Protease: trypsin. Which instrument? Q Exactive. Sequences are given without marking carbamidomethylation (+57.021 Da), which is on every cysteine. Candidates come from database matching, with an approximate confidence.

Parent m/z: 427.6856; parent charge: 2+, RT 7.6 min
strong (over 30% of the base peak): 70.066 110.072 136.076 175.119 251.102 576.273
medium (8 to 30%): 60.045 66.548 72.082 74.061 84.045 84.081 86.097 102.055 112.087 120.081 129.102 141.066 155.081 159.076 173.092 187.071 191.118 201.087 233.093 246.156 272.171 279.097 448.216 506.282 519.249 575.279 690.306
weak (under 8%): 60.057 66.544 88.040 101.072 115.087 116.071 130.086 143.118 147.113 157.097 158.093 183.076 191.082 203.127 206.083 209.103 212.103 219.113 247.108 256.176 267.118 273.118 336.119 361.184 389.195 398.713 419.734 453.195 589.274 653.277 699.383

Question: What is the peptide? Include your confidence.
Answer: DYGASADR, probability 99%

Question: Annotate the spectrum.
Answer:
136.08 Y immonium
251.10 a2
576.27 y6
175.12 y1
279.10 b2
448.22 y4
519.25 y5
60.05 S immonium
112.09 R-17 immonium
336.12 b3
88.04 a1
158.09 y1-17
361.18 y3
273.12 y2-17

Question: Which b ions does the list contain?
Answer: b2 and b3.

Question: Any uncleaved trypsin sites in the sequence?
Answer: It has none.